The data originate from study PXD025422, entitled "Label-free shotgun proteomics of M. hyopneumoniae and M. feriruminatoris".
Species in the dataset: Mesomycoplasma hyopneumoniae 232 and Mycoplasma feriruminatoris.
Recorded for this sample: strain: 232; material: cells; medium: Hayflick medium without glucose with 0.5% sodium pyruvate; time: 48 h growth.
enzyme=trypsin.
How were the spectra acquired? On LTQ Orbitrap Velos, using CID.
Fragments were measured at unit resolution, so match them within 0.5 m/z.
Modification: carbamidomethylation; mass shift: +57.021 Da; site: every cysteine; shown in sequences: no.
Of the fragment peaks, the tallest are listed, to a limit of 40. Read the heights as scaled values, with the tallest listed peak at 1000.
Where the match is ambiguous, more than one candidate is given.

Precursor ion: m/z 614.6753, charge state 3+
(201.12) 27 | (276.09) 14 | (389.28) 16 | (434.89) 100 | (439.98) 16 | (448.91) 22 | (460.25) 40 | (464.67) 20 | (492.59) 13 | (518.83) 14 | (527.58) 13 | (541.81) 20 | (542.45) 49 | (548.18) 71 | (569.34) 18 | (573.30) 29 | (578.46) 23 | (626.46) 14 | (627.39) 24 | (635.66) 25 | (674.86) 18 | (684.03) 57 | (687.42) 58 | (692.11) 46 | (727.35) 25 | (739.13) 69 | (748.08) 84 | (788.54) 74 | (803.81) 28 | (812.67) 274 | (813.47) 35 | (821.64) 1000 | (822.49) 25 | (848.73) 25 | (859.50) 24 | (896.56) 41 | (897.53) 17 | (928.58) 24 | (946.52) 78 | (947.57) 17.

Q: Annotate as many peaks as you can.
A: 389.28 y3 +LEK, 460.25 y4 +A, 573.30 y5 +I, 687.42 y6 +N, 788.54 y7 +T, 859.50 y8 +A, 946.52 y9 +S, 627.39 y12(2+) +HGI, 684.03 y13(2+) +L, 748.08 y14(2+) +Q, 821.64 y15(2+) +F, 201.12 b2 +SL, 896.56 b8, 448.91 b8(2+), 578.46 b11(2+) +SAT, 692.11 b13(2+) +NI, 727.35 b14(2+) +A, 812.67 y15-H2O(2+), 897.53 b8 iso1, 947.57 y9 iso1

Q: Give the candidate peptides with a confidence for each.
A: SLFQLHGISATNIALEK (high, 99%)

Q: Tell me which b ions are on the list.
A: b2, b8, b11, b13 and b14.